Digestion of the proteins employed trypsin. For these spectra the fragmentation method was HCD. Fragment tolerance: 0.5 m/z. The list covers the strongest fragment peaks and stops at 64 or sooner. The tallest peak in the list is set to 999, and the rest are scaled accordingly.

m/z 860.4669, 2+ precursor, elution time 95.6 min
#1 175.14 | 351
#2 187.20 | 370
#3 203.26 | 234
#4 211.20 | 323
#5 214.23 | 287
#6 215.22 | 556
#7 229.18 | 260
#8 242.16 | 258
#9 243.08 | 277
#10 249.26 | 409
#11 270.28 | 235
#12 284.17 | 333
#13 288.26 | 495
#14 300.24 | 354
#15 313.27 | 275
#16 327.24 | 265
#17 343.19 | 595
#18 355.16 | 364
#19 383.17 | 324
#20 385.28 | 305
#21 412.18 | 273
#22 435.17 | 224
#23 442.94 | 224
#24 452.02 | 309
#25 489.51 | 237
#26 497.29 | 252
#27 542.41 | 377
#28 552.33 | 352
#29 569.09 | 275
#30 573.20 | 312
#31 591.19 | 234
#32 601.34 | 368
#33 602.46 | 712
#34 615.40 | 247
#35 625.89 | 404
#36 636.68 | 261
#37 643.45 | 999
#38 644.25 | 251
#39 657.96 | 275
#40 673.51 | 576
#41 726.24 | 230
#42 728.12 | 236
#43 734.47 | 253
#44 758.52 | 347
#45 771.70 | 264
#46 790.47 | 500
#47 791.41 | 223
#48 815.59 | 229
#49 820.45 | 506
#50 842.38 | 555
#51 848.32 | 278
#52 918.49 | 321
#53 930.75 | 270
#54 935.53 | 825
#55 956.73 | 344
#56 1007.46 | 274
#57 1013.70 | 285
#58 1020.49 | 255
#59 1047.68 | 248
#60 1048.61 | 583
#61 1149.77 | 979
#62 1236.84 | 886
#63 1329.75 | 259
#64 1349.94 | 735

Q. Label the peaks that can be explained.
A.
y1 +R: 175.14
y6: 602.46
y7 +A: 673.51
y8 +F: 820.45
y9 +D: 935.53
y10 +L: 1048.61
y11 +T: 1149.77
y12 +S: 1236.84
y13 +L: 1349.94
b2 +LT: 215.22
b10: 1047.68
a2: 187.20

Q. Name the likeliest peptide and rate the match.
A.
- LTGVLSTLDFAPTAASR (prob. 0.99)